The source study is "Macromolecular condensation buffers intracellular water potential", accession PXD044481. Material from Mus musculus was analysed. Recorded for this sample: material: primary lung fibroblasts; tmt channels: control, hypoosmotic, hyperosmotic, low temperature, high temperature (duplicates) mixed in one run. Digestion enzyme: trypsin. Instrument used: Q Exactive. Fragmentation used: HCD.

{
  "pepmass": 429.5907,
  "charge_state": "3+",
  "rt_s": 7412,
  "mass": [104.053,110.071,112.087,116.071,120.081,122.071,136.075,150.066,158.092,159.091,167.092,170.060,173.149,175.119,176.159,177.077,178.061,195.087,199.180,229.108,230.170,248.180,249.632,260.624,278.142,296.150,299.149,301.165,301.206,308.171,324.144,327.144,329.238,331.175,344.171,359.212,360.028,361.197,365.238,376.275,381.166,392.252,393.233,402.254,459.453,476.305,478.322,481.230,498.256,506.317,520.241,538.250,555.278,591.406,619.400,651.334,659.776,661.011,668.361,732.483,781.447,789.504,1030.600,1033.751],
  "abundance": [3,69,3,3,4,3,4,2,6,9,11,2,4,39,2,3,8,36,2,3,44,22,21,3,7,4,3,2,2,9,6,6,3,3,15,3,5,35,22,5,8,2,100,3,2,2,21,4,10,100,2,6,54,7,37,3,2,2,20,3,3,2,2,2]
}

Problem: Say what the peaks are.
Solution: 175.119: y1 +R; 361.197: y2 +W; 498.256: y3 +H; 249.632: y3++; 555.278: y4 +G; 278.142: y4++; 668.361: y5 +L; 781.447: y6 +L; 393.233: b1 +[TMT6plex]-Y; 506.317: b2 +L; 619.400: b3 +L; 732.483: b4 +L; 789.504: b5 +G; 158.092: y1-NH3; 344.171: y2-NH3; 481.230: y3-NH3; 538.250: y4-NH3; 651.334: y5-NH3; 365.238: a1; 478.322: a2; 591.406: a3; 167.092: int(GH-CO); 195.087: int(GH); 296.150: int(HW-CO); 308.171: int(LGH); 324.144: int(HW); 381.166: int(GHW); 110.071: immonium H; 112.087: immonium R-NH3; 136.075: immonium Y; 159.091: immonium W; 230.170: intact tag

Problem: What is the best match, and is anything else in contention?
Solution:
1. [TMT6plex]-YLLLGHWR (confident)

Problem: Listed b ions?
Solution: b1, b2, b3, b4 and b5.

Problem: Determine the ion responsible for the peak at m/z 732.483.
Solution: The ion observed at m/z 732.483 is b4. It represents the first 4 residues (YLLL), charge 1+.